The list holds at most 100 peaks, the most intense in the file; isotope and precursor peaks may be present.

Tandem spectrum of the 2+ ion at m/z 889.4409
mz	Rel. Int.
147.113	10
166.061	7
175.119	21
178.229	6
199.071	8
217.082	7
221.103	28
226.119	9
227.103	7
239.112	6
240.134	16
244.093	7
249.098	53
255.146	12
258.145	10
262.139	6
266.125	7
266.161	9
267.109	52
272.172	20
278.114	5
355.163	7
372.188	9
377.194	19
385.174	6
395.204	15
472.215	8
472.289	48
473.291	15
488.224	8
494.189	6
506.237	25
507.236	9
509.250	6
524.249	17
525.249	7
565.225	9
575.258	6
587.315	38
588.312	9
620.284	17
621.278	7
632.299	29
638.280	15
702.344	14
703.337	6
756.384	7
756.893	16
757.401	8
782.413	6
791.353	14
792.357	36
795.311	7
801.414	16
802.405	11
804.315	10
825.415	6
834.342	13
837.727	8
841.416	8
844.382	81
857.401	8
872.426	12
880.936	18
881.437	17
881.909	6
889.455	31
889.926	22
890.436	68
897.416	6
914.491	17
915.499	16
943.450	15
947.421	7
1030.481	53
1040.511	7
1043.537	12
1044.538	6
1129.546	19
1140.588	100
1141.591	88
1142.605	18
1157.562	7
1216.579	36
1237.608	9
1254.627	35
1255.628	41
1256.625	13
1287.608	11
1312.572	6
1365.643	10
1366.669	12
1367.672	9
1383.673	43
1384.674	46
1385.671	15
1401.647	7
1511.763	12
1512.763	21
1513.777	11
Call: EHKENPELVDDLSPR
P(correct): 0.99
Mods: none | Calculated monoisotopic mass: 1776.8642 Da | Mass error: +1.7 ppm | Intensity explained: 56% | Cleavages seen: 12 of 14 | Measured neutral mass: 1776.867 Da
Labelled peaks: y1 (175.119), y2 (272.172), y4 (472.289), y5 (587.315), y6 (702.344), y7 (801.414), y8 (914.491), y9 (1043.537), y10 (1140.588), y11 (1254.627), y12 (1383.673), y13 (1511.763), y13^2 (756.384), b2 (267.109), b3 (395.204), b4 (524.249), y2-NH3 (255.146), y11-NH3 (1237.608), b2-H2O (249.098), b3-H2O (377.194), b4-H2O (506.237), b5-H2O (620.284), b12-H2O (1401.647), a2 (239.112), prec-NH3^2 (880.936), int. PE (227.103), int. KE-H2O (240.134), int. EN (244.093), int. KE (258.145), int. HK (266.161), int. KEN (372.188), int. HKEN (509.250), y4 13C (473.291), b4-H2O 13C (507.236), b4 13C (525.249), prec-NH3^2 13C (881.437), y8 13C (915.499), y9 13C (1044.538), y10 13C (1141.591), y11 13C (1255.628), y11 13C2 (1256.625), y12 13C (1384.674), y12 13C2 (1385.671), y13 13C (1512.763), y13 13C2 (1513.777)

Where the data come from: Derived from Mus musculus. Conditions of this sample: strain: C57; material: sensorimotor cortex homogenate; treatment: alpha-synuclein preformed fibrils; time: 3 months post-injection; extract: phosphopeptide enrichment (PolyMAC). The digest was prepared with trypsin. The mass spectrometer used was Orbitrap Fusion Lumos, with HCD as the fragmentation method.